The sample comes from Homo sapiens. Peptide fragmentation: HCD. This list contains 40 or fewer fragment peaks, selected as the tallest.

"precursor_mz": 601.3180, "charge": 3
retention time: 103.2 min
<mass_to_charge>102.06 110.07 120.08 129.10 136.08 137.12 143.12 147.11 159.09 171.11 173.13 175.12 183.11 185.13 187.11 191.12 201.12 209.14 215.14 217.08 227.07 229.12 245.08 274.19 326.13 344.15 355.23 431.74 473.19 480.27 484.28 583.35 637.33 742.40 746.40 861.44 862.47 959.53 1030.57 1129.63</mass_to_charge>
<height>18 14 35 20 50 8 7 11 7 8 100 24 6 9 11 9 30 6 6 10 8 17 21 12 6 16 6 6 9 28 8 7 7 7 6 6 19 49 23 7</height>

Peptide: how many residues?
Peptide length = 16 residues.

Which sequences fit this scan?
SIEDVEVAPPKAYEVR
Reliability: 99%

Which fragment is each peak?
173.13: a2 | 136.08: Y immonium | 959.53: y8 | 201.12: b2 | 480.27: y8²⁺ | 175.12: y1 | 1030.57: y9 | 245.08: int ED | 862.47: y7 | 102.06: E immonium | 229.12: int VE | 344.15: int EDV | 274.19: y2 | 217.08: int ED-CO | 473.19: int EDVE | 227.07: int ED-H2O | 171.11: int VA | 143.12: int VA-CO | 637.33: y5 | 1129.63: y10 | 431.74: y7²⁺ | 326.13: int EDV-H2O | 183.11: b2-H2O